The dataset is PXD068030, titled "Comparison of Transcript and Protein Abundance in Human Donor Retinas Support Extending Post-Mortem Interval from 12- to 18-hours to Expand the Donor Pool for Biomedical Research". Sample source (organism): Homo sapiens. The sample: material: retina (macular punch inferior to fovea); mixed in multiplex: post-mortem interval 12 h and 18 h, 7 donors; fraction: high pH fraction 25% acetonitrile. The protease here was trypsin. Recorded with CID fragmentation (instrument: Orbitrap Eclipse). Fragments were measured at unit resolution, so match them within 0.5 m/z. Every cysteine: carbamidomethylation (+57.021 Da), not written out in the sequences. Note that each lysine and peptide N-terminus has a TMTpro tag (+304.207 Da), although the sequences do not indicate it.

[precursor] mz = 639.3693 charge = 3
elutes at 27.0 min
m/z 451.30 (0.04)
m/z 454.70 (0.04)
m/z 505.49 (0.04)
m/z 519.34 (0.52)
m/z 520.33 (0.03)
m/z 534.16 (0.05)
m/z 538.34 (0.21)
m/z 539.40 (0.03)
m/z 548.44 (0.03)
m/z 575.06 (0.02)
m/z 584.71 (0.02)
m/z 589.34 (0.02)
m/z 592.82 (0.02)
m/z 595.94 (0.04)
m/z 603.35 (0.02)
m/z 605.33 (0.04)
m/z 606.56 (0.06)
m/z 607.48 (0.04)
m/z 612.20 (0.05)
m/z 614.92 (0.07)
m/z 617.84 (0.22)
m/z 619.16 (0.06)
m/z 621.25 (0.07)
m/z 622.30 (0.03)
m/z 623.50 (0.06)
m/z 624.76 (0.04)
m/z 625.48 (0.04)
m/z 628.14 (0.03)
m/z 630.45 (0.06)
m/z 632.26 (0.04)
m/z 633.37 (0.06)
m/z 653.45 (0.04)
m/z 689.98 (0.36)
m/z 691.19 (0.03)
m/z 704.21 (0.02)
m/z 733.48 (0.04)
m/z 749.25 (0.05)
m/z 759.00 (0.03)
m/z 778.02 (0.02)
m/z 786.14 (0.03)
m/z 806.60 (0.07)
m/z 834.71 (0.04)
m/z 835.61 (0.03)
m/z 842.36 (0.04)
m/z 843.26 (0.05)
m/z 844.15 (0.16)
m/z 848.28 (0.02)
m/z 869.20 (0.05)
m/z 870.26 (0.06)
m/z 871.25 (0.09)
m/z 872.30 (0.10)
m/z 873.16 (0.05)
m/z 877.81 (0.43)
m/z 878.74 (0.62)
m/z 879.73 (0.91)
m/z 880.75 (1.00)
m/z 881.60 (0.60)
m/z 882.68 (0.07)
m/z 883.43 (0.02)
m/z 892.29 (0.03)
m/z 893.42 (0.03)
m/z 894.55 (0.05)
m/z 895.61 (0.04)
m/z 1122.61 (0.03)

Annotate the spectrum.
  451.30 y1
  519.34 b4^2 or y8^3
  538.34 y2
  539.40 y2 iso1
  653.45 y3
  689.98 b7^2
  879.73 y5
  880.75 a3
  1122.61 y7

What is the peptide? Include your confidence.
#1 GKNEPEDSK, probability 0.99

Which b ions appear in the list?
b7.

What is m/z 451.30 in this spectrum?
m/z: 451.30 | Ion: y1 | Description: the last residue (K), charge 1+

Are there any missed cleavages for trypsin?
1 left uncut: after K2.